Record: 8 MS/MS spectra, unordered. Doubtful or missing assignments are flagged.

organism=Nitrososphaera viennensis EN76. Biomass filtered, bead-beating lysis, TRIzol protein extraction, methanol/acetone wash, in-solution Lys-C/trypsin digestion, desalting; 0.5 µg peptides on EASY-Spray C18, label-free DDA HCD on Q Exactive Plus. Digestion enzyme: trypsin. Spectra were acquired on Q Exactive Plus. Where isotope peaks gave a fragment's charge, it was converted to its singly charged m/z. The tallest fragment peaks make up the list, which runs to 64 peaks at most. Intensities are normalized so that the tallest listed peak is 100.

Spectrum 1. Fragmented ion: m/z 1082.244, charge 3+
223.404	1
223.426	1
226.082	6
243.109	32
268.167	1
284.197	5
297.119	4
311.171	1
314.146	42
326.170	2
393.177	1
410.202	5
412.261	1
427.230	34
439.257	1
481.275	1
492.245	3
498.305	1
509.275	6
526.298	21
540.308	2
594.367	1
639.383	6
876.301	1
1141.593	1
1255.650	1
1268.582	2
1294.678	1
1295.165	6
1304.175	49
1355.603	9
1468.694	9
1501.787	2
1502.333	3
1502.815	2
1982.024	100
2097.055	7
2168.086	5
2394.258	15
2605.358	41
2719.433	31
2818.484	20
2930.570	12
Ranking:
1. NQALVIPDILAN(+0.98)GGGVTVSYFEWLQNLRR | 65%
2. NQALVIPDILANGGGVTVSYFEWLQN(+0.98)LRR | 5%
3. NQALVIPDILANGGGVTVSYFEWLQ(+0.98)NLRR | 5%
4. other | 25%
Localization is not certain.
Measured neutral mass: 3243.710 Da
Fragment annotation for the first candidate: 1982.024 is y17, 2097.055 is y18, 2168.086 is y19, 2394.258 is y21, 2719.433 is y24, 2818.484 is y25, 243.109 is b2, 314.146 is b3, 427.230 is b4, 526.298 is b5, 639.383 is b6, 1294.678 is y23-H2O²⁺, 1295.165 is y23-NH3²⁺, 226.082 is b2-NH3, 297.119 is b3-NH3, 410.202 is b4-NH3, 509.275 is b5-NH3, 498.305 is a5, 284.197 is internal ALV, 326.170 is internal IPD, 439.257 is internal IPDI

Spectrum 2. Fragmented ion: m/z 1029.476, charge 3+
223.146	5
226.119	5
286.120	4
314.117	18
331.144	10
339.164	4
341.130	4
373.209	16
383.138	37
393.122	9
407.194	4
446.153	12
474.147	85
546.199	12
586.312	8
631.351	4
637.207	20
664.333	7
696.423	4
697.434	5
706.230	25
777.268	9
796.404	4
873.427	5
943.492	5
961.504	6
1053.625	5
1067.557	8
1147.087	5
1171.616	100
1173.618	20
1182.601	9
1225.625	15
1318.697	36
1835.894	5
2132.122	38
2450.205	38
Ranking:
1. C(+39.99)GLC(+57.02)YSAC(+57.02)PTVATDTKFPGPQALAQAYR | 40%
2. other | 60%
Measured neutral mass: 3085.406 Da
Fragment annotation: 1171.616 is y11, 586.312 is y11²⁺, 1318.697 is y12, 2132.122 is y20, 2450.205 is y23, 1225.625 is y23²⁺, 314.117 is b3, 474.147 is b4, 637.207 is b5, 706.230 is b6-H2O, 777.268 is b7-H2O, 286.120 is a3, 446.153 is a4, 226.119 is internal PQ, 331.144 is internal GLC(+57.02), 373.209 is internal TVAT

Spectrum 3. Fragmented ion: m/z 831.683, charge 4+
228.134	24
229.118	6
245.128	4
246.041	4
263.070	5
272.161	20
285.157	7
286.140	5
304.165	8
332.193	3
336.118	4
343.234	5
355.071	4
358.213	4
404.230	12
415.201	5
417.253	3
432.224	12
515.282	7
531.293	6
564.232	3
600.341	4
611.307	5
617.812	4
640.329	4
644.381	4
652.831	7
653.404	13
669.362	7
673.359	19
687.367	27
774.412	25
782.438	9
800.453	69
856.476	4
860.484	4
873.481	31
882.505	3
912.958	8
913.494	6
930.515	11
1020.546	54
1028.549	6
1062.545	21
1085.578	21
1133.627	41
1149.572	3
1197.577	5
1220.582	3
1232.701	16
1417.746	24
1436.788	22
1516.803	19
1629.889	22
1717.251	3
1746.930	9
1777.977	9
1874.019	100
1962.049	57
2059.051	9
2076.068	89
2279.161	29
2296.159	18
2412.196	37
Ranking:
1. IMFERDGTIVWTFVDSPEAIKSLEESIPL picked at isotope +1 | 25%
2. other | 75%
Measured neutral mass: 3322.703 Da (M+1 peak)
Fragment annotation: 687.367 is y6, 800.453 is y7, 600.341 is y11²⁺, 245.128 is b2, 782.438 is y7-H2O

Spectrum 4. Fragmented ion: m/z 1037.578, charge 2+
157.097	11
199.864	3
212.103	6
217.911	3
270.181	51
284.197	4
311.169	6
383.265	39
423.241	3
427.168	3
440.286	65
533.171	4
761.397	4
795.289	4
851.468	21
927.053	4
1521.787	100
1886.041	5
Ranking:
1. (+43.01)-LLLGLPNVVC(+57.02)TPHIGAQTK | 40%
2. other | 60%
Measured neutral mass: 2073.141 Da
Fragment annotation: 851.468 is y8, 1521.787 is y14, 761.397 is y14²⁺, 157.097 is b1, 270.181 is b2, 383.265 is b3, 440.286 is b4, 212.103 is internal PN, 284.197 is internal LLG, 311.169 is internal PNV

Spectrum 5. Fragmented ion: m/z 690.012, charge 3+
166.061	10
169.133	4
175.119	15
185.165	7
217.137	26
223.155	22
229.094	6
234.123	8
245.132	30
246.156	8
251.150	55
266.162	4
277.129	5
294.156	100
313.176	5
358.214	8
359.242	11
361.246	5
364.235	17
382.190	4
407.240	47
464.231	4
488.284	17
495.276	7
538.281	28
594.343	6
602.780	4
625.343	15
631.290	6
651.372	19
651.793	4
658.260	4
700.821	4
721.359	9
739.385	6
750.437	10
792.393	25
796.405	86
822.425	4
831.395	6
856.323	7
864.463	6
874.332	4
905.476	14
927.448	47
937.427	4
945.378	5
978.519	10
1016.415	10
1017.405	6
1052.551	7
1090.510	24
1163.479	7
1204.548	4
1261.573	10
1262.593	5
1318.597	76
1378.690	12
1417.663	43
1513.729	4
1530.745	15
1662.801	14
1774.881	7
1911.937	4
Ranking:
1. (+43.01)-IHLMLVGGNYMGNHELAR | 90%
Modifications: carbamylation on the N-terminus | Calculated mass: 2067.0142 Da | Measured neutral mass: 2067.014 Da | Order not fixed by the main ion series: none
Fragment annotation: 175.119 is y1, 246.156 is y2, 359.242 is y3, 488.284 is y4, 625.343 is y5, 313.176 is y5²⁺, 739.385 is y6, 796.405 is y7, 927.448 is y8, 464.231 is y8²⁺, 1090.510 is y9, 1204.548 is y10, 602.780 is y10²⁺, 1261.573 is y11, 631.290 is y11²⁺, 1318.597 is y12, 1417.663 is y13, 1530.745 is y14, 831.395 is y15²⁺, 1774.881 is y16, 1911.937 is y17, 294.156 is b2, 407.240 is b3, 538.281 is b4, 750.437 is b6, 978.519 is b9, 700.821 is y13-NH3²⁺, 1513.729 is y14-NH3, 266.162 is a2, 217.137 is internal LM-CO, 223.155 is internal HL-CO, 229.094 is internal GGN, 245.132 is internal LM, 251.150 is internal HL, 358.214 is internal LML, 382.190 is internal HLM, 495.276 is internal HLML

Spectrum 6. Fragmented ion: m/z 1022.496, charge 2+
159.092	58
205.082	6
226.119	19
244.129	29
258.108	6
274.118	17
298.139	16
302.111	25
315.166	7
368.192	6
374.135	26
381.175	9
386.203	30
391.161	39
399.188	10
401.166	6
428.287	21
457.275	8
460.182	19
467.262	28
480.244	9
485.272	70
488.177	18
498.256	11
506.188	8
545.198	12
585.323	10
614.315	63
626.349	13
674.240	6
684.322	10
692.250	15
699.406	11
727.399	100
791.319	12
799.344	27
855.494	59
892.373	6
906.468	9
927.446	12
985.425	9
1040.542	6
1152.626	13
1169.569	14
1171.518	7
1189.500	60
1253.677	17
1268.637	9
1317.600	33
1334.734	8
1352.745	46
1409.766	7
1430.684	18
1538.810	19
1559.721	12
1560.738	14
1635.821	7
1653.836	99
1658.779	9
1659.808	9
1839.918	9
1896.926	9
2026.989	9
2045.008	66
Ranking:
1. AADKVELKPAETVGEDWGQ(+0.98) | 95%
Modifications: deamidation on Q19 | Calculated mass: 2042.9797 Da | Measured neutral mass: 2042.977 Da | Order not fixed by the main ion series: A1-D3, P9-E11
Fragment annotation: 205.082 is y2, 391.161 is y3, 506.188 is y4, 692.250 is y6, 791.319 is y7, 892.373 is y8, 1189.500 is y11, 1317.600 is y12, 1430.684 is y13, 1559.721 is y14, 1658.779 is y15, 258.108 is b3, 386.203 is b4, 485.272 is b5, 614.315 is b6, 727.399 is b7, 855.494 is b8, 1152.626 is b11, 1253.677 is b12, 1352.745 is b13, 1409.766 is b14, 1538.810 is b15, 1653.836 is b16, 1839.918 is b17, 1896.926 is b18, 374.135 is y3-NH3, 488.177 is y4-H2O, 674.240 is y6-H2O, 368.192 is b4-H2O, 467.262 is b5-H2O, 1334.734 is b13-H2O, 1635.821 is b16-H2O, 457.275 is a5, 699.406 is a7, 244.129 is internal DK, 274.118 is internal DW-CO, 298.139 is internal PAE, 302.111 is internal DW, 315.166 is internal ADK, 399.188 is internal PAET, 401.166 is internal VGED, 498.256 is internal PAETV, 159.092 is Imm-W

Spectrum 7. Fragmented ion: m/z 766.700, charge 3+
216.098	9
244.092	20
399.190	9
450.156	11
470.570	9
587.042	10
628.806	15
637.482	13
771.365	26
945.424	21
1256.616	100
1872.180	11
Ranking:
1. QDPSGATSVQAPTISSPSKSHDT | 60%
2. other | 40%
Measured neutral mass: 2297.078 Da
Fragment annotation: 771.365 is y7, 945.424 is y9, 1256.616 is y12, 628.806 is y12²⁺, 244.092 is b2, 216.098 is a2

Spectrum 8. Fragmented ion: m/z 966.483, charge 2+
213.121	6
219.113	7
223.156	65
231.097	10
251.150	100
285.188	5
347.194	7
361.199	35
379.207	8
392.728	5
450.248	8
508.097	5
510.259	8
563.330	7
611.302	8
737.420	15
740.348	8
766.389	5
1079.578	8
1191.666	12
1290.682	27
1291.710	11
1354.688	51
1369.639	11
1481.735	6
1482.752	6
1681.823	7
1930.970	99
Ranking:
1. HLQALEESGLIETYAEK picked at isotope +1 | 90%
Modifications: none | Calculated mass: 1929.9684 Da | Measured neutral mass: 1930.951 Da (M+1 peak) | Order not fixed by the main ion series: H1-L2, E6-I11, A15-K17
Fragment annotation: 347.194 is y3, 510.259 is y4, 611.302 is y5, 740.348 is y6, 1481.735 is y13, 251.150 is b2, 379.207 is b3, 450.248 is b4, 563.330 is b5, 361.199 is b3-H2O, 223.156 is a2, 1930.970 is parent, 231.097 is internal ET